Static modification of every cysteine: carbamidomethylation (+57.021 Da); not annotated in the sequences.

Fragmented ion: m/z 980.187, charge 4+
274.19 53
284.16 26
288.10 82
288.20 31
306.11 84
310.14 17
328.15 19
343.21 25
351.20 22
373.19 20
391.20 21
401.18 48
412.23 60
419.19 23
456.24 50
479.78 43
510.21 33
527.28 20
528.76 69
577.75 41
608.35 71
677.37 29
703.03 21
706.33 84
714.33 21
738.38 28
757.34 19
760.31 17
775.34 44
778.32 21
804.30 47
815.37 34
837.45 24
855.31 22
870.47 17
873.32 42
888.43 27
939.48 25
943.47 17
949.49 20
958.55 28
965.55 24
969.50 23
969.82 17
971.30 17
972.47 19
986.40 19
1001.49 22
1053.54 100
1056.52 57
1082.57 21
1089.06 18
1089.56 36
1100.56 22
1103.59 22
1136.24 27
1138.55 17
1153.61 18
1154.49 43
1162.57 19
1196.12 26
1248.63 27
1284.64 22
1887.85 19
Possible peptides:
1) AM[Oxidation]SLQCAPTEKPLSDTIKS[Phospho]PVVSEPAIS[Phospho]PVS[Phospho]S[Phospho]VR | possible, 50%
2) AM[Oxidation]SLQCAPTEKPLS[Phospho]DTIKSPVVSEPAIS[Phospho]PVS[Phospho]S[Phospho]VR | unlikely, 15%
3) AM[Oxidation]SLQCAPTEKPLSDTIKSPVVS[Phospho]EPAIS[Phospho]PVS[Phospho]S[Phospho]VR | unlikely, 10%
4) AM[Oxidation]SLQCAPTEKPLSDT[Phospho]IKSPVVSEPAIS[Phospho]PVS[Phospho]S[Phospho]VR | unlikely, 5%
Localization is not certain.
Protein match: Neurofilament protein (NF220, Q25388)
Location: 671-704
Neutral mass: 3916.719 Da
What each peak is, assuming the first:
y6-H3PO4 706.33
b3 306.11
b3-H2O 288.10
y2 274.19
int PTEK 456.24
b4-H2O 401.18
y6 804.30
y7-H3PO4 873.32
y10-H3PO4++ 577.75
y4-H3PO4 510.21
y3-H3PO4 343.21
b4 419.19
b24-H3PO4++ 1284.64
b7 778.32
b7-CH4SO 714.33
a4 391.20
y8-H3PO4 986.40
int PTE 328.15
int PTE-H2O 310.14
y7 971.30
b7-H2O 760.31

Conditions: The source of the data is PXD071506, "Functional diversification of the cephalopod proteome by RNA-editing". The study covers Homo sapiens and Doryteuthis pealeii. The protein sample was treated with trypsin for digestion. Spectra from Orbitrap Exploris 480, fragmentation method HCD.